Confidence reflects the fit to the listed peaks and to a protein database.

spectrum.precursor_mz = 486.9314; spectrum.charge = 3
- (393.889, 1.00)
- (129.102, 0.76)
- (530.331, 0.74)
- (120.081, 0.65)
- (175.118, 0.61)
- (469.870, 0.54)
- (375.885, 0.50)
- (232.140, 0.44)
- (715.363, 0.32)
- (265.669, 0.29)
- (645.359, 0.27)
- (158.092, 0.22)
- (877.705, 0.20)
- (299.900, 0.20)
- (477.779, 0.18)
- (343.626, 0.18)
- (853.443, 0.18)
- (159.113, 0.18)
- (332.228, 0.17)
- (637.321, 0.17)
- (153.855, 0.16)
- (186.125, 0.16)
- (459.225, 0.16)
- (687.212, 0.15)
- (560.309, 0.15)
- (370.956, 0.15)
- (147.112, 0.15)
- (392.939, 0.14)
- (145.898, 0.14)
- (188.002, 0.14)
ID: SKEGEIAVDPTGKK
Probability: 90%
Other possibilities: none in contention
Modified residues: none | Matched intensity: 29% | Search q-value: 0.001 | Observed mass: 1457.772 Da | Order not fixed by the main ion series: S1-A7, P10-T11, G12-K13
Annotated peaks: y1-H2O at 129.102; y1 at 147.112; y5^2+ at 265.669; y3 at 332.228; y5 at 530.331; y6 at 645.359; b7 at 715.363

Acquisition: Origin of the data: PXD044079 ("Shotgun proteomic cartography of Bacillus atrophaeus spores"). Origin (species): Bacillus atrophaeus ATCC 9372. Conditions of this sample: strain: ATCC 9372; material: spores; extract: SDS-PAGE single band, trypsin digest. The digesting enzyme was trypsin. Run on Q Exactive HF.